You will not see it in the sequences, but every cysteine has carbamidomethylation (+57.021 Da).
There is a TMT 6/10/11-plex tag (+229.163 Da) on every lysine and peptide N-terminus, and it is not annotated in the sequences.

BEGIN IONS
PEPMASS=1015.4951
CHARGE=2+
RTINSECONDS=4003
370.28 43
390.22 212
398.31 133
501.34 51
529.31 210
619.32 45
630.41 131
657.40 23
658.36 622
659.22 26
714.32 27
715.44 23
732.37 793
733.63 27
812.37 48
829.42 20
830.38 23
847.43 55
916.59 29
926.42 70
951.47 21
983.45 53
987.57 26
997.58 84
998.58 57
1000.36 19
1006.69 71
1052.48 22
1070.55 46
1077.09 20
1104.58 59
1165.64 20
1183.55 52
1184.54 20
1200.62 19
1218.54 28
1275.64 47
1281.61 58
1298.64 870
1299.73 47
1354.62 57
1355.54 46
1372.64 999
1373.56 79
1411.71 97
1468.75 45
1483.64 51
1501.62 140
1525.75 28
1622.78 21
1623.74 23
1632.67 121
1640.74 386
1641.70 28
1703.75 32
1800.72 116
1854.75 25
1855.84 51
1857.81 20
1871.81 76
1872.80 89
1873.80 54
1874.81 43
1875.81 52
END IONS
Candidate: PAMEPGNGSLDLGGDSAGR
Assignment confidence: 99%
Mods: only the fixed ones; Molecular formula: C80[13C]4H137N24[15N]O31S; Calculated mass: 2028.9738 Da; Share of listed intensity explained: 88%; Cleavages seen: 16 of 18; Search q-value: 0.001; Protein: Heterogeneous nuclear ribonucleoprotein U (HNRNPU, Q00839); Position in protein: 51-69; Measured neutral mass: 2028.976 Da; Order taken from the database: S16-G18
Marked peaks:
370.28,a2
390.22,y4
398.31,b2
501.34,a3
529.31,b3
619.32,y7
630.41,a4
658.36,b4
659.22,b4 iso1
714.32,y8-H2O
732.37,y8
812.37,b6
829.42,y9-H2O
830.38,y9-NH3
847.43,y9
926.42,b7
983.45,b8
1006.69,precursor-H2O 2+
1052.48,b9-H2O
1070.55,b9
1104.58,y12
1165.64,b10-H2O
1183.55,b10
1184.54,b10 iso1
1200.62,y13-H2O
1218.54,y13
1275.64,y14
1281.61,b11-NH3
1298.64,b11
1299.73,b11 iso1
1354.62,y15-H2O
1372.64,y15
1373.56,y15 iso1
1411.71,b12
1468.75,b13
1483.64,y16-H2O
1501.62,y16
1525.75,b14
1622.78,b15-H2O
1623.74,b15-NH3
1632.67,y17
1640.74,b15
1641.70,b15 iso1
1703.75,y18
1855.84,b18

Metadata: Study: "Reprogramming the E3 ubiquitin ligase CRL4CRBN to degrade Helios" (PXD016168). Biological source: Homo sapiens. Cleaved with trypsin. The instrument in this experiment was Orbitrap Fusion Lumos; ions were fragmented by CID. Fragment m/z values are accurate only to about 0.5.